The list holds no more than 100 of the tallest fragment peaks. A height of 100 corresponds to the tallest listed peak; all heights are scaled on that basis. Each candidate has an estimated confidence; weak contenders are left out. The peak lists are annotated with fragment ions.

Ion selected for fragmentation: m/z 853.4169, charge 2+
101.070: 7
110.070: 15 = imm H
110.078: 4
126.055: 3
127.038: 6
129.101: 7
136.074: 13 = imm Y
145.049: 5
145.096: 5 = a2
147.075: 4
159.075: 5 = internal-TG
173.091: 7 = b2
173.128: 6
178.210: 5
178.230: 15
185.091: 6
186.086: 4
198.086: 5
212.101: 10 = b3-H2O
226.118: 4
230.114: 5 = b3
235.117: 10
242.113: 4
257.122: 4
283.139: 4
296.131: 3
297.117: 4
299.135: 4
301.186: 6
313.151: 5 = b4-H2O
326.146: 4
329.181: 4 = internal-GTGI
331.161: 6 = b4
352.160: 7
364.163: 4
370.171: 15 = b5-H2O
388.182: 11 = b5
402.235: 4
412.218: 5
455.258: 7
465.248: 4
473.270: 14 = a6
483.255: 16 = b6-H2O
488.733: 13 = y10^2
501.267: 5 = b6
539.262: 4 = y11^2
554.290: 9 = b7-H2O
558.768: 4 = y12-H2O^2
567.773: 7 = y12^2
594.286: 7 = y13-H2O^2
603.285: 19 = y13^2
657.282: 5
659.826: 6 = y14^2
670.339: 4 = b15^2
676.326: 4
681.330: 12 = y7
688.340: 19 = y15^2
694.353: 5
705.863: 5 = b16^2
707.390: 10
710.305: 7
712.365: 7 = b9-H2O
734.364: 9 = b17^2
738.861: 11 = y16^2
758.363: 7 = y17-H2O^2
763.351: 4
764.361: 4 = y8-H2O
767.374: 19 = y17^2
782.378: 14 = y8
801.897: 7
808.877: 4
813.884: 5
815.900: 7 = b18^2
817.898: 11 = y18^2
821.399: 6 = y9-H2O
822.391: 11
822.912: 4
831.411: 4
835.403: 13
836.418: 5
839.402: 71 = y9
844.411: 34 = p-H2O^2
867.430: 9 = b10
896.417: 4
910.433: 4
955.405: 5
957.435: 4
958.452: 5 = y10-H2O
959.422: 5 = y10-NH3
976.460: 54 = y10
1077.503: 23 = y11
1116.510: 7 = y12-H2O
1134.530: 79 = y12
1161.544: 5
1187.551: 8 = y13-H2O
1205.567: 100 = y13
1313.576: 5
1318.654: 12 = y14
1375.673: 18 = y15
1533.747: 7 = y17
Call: ATGTGIAGTHGTGRTAGYG (confidence 0.99)
Modifications: none
Chemical formula: C70H112N24O26
Monoisotopic mass: 1704.8180 Da
Share of listed intensity explained: 74%
Backbone bonds with an ion: 16 of 18
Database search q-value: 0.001

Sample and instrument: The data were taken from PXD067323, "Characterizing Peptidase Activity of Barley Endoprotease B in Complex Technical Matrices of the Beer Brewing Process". Organisms in this study: Hordeum vulgare subsp. vulgare and Komagataella phaffii. No protease was used to prepare these peptides. Fragmentation: HCD; instrument: Orbitrap Fusion Lumos.